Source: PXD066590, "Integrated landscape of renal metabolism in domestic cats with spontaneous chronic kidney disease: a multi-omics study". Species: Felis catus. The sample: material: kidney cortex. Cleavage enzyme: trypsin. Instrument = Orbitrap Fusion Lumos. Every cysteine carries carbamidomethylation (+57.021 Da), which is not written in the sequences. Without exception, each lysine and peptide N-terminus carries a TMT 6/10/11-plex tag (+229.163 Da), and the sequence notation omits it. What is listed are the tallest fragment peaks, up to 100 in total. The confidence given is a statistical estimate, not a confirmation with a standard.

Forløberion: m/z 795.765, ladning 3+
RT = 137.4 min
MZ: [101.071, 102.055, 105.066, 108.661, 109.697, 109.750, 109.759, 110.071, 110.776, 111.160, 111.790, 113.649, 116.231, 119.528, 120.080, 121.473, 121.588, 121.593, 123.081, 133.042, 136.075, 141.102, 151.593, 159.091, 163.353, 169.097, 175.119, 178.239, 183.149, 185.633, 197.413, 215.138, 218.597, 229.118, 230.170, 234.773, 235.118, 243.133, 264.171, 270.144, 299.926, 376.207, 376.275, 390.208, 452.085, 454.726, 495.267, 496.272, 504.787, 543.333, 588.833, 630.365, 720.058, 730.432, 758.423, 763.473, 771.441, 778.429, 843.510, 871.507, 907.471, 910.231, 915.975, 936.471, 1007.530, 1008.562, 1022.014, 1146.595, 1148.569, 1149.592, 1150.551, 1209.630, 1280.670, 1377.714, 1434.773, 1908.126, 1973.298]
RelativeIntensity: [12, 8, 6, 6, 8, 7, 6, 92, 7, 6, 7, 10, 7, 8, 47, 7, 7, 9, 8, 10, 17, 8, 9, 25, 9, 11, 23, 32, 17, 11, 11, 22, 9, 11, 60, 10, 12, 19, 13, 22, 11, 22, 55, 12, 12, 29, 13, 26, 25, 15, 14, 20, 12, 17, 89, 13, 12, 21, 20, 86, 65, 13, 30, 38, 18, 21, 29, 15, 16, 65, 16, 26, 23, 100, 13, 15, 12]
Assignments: 175.119 (y1 +R); 1007.530 (y8); 1209.630 (y10 +TT); 1280.670 (y11 +A); 1377.714 (y12 +P); 1022.014 (y18++); 543.333 (b3 +IEA); 630.365 (b4 +S); 758.423 (b5 +Q); 871.507 (b6 +L); 1008.562 (b7 +H); 504.787 (b7++); 588.833 (b9++ +PA); 936.471 (b15++); 495.267 (y8-H2O++); 496.272 (b7-NH3++); 730.432 (a5); 843.510 (a6); 141.102 (internal-PA-CO); 169.097 (internal-PA); 229.118 (internal-DL); 235.118 (internal-HP); 270.144 (internal-PAT); 101.071 (imm(Q)); 102.055 (imm(E)); 110.071 (imm(H)); 120.080 (imm(F)); 133.042 (imm(C(cam))); 230.170 (intact tag)
Leading candidate: IEASQLHPATTAFCDLLLR (prob. 99%)
Modified residues: only the fixed ones
Chemical formula: C103[13C]4H174N27[15N]O31S
Calculated monoisotopic mass: 2384.2725 Da
Intensity explained: 54%
Cleavages seen: 11 of 18
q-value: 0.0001
Protein: Receptor for retinol uptake STRA6 (STRA6, A0ABI7ZFD3)
Measured neutral mass: 2384.273 Da
Stretches of unproven order: E2-A3, A12-D15